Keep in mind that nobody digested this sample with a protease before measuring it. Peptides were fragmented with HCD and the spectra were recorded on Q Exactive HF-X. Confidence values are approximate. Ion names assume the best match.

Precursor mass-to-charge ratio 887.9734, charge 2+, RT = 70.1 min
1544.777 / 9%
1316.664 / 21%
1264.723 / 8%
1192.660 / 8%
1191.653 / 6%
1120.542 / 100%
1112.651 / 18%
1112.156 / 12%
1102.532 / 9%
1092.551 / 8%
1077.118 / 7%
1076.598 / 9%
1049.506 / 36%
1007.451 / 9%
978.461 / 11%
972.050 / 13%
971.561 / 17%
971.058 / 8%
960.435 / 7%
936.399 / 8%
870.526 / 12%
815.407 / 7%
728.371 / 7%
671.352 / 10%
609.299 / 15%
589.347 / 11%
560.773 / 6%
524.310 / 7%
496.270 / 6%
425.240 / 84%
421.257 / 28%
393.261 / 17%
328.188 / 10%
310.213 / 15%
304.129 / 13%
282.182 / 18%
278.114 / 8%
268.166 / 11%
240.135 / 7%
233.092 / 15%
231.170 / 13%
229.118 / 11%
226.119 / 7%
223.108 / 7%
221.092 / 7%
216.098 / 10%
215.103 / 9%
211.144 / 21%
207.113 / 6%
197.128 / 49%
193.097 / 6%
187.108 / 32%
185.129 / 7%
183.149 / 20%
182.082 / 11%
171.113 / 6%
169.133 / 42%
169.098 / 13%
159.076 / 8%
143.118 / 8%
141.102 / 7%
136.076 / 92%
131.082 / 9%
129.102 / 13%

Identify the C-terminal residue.
That is leucine or isoleucine (L/I).

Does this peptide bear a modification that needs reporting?
No, there is none to report.

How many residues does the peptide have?
Residue count: 17.

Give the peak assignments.
136.076 imm(Y) | 185.129 b2 | 231.170 y2 | 240.135 int(AAP) | 268.166 b3-H2O | 310.213 int(PVI) | 328.188 y3-H2O | 425.240 int(PVID) | 524.310 int(PVIDV) | 560.773 b11 2+ | 609.299 b12 2+ | 671.352 b6 | 728.371 b7 | 815.407 b8 | 978.461 b9 | 1049.506 b10 | 1092.551 a11 | 1102.532 b11-H2O | 1120.542 b11 | 1316.664 b13 | 1544.777 b15

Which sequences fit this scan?
IATTFHGSYAAPVIDVL, probability 0.99

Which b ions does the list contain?
b2, b6, b7, b8, b9, b10, b11, b12, b13 and b15.